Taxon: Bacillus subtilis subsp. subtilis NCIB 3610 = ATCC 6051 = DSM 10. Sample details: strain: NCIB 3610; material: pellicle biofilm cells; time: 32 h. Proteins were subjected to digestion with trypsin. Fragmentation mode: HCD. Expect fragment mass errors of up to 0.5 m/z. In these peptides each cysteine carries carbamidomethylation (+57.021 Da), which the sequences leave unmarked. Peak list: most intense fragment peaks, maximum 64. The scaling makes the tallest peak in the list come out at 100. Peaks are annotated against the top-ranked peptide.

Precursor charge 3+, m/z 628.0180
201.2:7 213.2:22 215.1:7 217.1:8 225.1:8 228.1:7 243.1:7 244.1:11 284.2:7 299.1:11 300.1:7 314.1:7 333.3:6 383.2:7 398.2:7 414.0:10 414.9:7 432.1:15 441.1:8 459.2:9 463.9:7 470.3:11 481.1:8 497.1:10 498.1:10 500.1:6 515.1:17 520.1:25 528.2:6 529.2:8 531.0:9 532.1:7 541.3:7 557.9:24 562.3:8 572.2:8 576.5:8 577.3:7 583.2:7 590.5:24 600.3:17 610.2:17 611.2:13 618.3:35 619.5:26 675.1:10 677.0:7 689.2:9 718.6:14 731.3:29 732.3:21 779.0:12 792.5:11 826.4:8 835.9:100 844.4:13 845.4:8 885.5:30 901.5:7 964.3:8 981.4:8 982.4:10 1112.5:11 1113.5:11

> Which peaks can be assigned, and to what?
213.2 b2; 300.1 b3; 432.1 y4; 520.1 b9 2+; 528.2 y14 3+; 576.5 b10 2+; 590.5 y16 3+; 600.3 y6-H2O; 618.3 y6; 675.1 y12 2+; 718.6 y13 2+; 731.3 y7; 835.9 y15 2+; 844.4 y8; 845.4 y8 iso1; 901.5 b8; 981.4 y9; 1112.5 y10

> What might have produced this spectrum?
IVSFSHVMHIISVVTGR
Certainty: 99%

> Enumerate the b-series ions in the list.
b2, b3, b8, b9 and b10.

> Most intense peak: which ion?
m/z 835.9 is y15 2+: the last 15 residues (SFSHVMHIISVVTGR), charge 2+.

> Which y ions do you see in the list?
y4, y6, y7, y8, y9, y10, y12, y13, y14, y15 and y16.

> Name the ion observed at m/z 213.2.
Ion: b2. m/z: 213.2. Corresponds to the first 2 residues (IV), charge 1+.